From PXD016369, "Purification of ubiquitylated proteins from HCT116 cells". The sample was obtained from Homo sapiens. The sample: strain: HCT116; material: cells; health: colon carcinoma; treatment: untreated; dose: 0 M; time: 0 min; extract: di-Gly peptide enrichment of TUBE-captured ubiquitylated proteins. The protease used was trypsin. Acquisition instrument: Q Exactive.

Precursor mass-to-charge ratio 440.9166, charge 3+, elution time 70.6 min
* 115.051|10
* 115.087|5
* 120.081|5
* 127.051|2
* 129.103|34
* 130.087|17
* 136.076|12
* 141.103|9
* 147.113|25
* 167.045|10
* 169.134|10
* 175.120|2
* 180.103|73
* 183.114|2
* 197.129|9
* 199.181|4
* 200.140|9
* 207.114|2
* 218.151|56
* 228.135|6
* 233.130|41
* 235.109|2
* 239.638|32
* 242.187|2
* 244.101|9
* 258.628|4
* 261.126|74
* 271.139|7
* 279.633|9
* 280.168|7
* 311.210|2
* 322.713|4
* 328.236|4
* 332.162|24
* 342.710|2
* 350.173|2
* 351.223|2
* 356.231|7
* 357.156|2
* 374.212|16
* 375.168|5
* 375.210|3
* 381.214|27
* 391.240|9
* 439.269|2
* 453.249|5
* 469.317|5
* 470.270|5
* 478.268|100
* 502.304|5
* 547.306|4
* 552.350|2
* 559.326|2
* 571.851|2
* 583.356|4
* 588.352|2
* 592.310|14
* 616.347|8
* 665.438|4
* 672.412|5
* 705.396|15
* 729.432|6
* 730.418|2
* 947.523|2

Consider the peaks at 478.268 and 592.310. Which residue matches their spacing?
The peaks are 114.042 apart, matching asparagine (N) with residue mass 114.043.

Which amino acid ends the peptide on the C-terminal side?
Lysine, i.e. K.

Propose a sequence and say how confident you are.
IM(ox)LK(gg)LNPYAK (confidence 99%)

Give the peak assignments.
478.27 -> y4, 261.13 -> b2, 218.15 -> y2, 233.13 -> a2, 129.10 -> y1-H2O, 239.64 -> y4 2+, 381.21 -> y3, 147.11 -> y1, 332.16 -> int(PYA), 130.09 -> y1-NH3, 374.21 -> b3, 705.40 -> y6, 592.31 -> y5, 136.08 -> immonium Y, 197.13 -> b2-CH4SO, 200.14 -> y2-H2O, 616.35 -> b4, 356.23 -> int(LK(gg)), 729.43 -> b5, 228.14 -> int(LN), 470.27 -> int(K(gg)LN), 375.17 -> int(NPY), 469.32 -> int(LK(gg)L), 328.24 -> int(LK(gg)-CO), 665.44 -> b5-CH4SO, 583.36 -> int(LK(gg)LN), 588.35 -> a4, 235.11 -> int(YA), 552.35 -> b4-CH4SO, 207.11 -> int(YA-CO)

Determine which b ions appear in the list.
b2, b3, b4 and b5.

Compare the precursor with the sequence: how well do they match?
Calculated m/z: 440.9163; error: +0.6 ppm.